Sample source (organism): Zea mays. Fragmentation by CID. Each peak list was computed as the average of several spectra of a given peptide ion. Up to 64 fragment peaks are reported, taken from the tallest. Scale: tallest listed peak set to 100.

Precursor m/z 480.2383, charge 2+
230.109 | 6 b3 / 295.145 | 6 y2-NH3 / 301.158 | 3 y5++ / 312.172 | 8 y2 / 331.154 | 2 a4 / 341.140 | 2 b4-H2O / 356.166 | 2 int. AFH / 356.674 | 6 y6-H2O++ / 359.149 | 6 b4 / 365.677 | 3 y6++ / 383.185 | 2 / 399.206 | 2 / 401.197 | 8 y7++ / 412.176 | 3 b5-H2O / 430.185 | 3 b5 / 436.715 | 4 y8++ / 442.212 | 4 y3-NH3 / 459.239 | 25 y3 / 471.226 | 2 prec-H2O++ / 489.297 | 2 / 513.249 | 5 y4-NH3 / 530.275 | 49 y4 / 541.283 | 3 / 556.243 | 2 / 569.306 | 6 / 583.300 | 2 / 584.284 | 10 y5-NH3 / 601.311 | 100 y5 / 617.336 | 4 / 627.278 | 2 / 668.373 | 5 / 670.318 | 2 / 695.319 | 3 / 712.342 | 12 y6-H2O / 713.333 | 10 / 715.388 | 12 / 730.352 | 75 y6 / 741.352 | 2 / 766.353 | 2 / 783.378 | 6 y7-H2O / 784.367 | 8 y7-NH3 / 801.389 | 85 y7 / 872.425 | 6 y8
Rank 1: SAAEAAFHR
Reliability: 0.99
Modifications: none
Theoretical neutral mass: 958.4621 Da
Intensity explained: 88%
Residues the ladder does not order: H8-R9